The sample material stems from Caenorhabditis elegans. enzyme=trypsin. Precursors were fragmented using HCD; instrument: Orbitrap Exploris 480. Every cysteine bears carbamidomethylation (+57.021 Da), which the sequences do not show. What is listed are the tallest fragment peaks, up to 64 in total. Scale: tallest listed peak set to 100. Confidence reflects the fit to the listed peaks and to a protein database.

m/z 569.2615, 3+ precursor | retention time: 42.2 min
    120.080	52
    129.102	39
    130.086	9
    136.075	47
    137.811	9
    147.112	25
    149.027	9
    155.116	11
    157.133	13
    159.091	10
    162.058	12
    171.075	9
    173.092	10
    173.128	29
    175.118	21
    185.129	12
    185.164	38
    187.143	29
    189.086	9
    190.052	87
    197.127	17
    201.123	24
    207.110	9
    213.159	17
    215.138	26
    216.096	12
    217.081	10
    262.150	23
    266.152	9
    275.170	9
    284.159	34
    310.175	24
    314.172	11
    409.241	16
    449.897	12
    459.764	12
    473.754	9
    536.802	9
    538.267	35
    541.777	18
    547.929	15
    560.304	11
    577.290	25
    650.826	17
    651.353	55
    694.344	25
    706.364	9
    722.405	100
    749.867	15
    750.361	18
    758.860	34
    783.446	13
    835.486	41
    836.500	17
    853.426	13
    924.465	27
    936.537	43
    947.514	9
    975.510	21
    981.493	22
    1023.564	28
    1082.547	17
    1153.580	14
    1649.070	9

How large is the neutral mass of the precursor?
A neutral mass of 1704.763 Da follows from (m/z − 1.00728) × 3.

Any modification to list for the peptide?
Yes: acetylation on the N-terminus and oxidation on M1.

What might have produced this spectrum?
[Acetyl]-M[Oxidation]ESFATSDKLFESR (0.99)

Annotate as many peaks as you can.
  175.118 y1
  262.150 y2
  538.267 y4
  651.353 y5
  981.493 y8
  1082.547 y9
  541.777 y9^2
  1153.580 y10
  577.290 y10^2
  650.826 y11^2
  694.344 y12^2
  758.860 y13^2
  190.052 b1
  749.867 y13-H2O^2
  750.361 y13-NH3^2
  162.058 a1
  547.929 parent-CH4SO^3
  120.080 Imm-F

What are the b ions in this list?
b1.

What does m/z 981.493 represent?
The peak at m/z 981.493 belongs to y8, i.e. the last 8 residues (SDKLFESR), charge 1+.